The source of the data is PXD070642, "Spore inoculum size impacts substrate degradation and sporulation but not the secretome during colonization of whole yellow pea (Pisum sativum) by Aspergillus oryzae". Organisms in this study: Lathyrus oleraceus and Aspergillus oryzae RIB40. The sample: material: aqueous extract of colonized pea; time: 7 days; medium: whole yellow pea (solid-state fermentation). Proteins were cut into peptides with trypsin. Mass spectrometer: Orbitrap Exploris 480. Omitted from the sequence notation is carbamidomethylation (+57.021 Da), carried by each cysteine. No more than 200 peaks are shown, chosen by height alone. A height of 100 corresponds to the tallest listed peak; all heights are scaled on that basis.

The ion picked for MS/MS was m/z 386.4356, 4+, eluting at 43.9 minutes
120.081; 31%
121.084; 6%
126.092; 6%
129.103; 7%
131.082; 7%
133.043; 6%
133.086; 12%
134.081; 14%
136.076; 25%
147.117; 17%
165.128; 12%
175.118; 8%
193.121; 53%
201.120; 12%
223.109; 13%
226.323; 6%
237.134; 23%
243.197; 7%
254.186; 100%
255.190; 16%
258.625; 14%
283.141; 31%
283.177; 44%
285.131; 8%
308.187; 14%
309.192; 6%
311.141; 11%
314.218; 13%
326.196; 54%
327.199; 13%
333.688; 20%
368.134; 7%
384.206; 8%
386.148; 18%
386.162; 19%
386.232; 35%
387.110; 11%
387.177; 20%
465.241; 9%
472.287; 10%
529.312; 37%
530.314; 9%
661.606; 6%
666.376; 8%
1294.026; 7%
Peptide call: VHFCADFHGPSIR [almost certain]
Chemical formula: C69H99N21O18S; Precursor mass error: -4.2 ppm; Bond coverage: 6 of 12; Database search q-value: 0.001; Source protein: DNA, SC113 (AO090120000058, Q2U6X3); Protein positions: 250-262; Organism: Aspergillus oryzae
Fragment annotation: {"120.081": "imm. F", "121.084": "imm. F isotope", "133.043": "imm. C(cam)", "175.118": "y1", "237.134": "b2", "333.688": "y6++", "384.206": "b3", "472.287": "y4", "529.312": "y5", "530.314": "y5 isotope", "666.376": "y6"}